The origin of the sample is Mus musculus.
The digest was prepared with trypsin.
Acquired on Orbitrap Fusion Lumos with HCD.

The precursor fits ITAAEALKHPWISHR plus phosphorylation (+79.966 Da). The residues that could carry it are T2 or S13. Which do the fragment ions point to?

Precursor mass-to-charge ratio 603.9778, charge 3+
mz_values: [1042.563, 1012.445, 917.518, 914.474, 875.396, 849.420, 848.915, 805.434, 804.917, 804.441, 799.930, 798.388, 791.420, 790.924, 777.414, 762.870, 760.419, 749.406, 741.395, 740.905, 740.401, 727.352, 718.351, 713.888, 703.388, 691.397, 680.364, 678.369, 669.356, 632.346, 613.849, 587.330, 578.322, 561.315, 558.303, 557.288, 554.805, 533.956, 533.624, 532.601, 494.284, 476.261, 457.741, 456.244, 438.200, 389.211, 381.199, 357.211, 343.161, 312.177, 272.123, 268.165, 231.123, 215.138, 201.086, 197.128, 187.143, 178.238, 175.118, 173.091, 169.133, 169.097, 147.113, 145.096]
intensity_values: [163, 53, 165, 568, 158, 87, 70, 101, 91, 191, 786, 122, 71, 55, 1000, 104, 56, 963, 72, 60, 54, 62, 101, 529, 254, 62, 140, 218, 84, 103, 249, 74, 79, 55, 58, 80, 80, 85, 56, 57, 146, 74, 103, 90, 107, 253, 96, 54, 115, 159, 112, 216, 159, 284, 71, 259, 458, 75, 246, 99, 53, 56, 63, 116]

Take b(2) at 215.138, y(13)^2 at 798.388 and y(6) at 875.396: this evidence fits S13 and not T2. It is on S13, making the peptide ITAAEALKHPWIS[Phospho]HR.

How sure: 99%
Annotated peaks:
| m/z | ion |
|---|---|
| 175.12 | y(1) |
| 312.18 | y(2) |
| 875.40 | y(6) |
| 438.20 | y(6)^2 |
| 1012.45 | y(7) |
| 727.35 | y(11)^2 |
| 762.87 | y(12)^2 |
| 798.39 | y(13)^2 |
| 532.60 | y(13)^3 |
| 848.92 | y(14)^2 |
| 215.14 | b(2) |
| 357.21 | b(4) |
| 557.29 | b(6) |
| 381.20 | y(3)-98 |
| 494.28 | y(4)-98 |
| 680.36 | y(5)-98 |
| 777.41 | y(6)-98 |
| 389.21 | y(6)-98^2 |
| 914.47 | y(7)-98 |
| 457.74 | y(7)-98^2 |
| 1042.56 | y(8)-98 |
| 578.32 | y(9)-98^2 |
| 613.85 | y(10)-98^2 |
| 678.37 | y(11)-98^2 |
| 718.35 | y(11)-18^2 |
| 713.89 | y(12)-98^2 |
| 749.41 | y(13)-98^2 |
| 799.93 | y(14)-98^2 |
| 197.13 | b(2)-18 |
| 268.17 | b(3)-18 |
| 917.52 | b(9)-18 |
| 187.14 | a(2) |
| 145.10 | TA-28 internal |
| 173.09 | TA internal |
| 201.09 | AE internal |
| 272.12 | AAE internal |
| 343.16 | AAEA internal |
| 849.42 | y(14)^2 13C |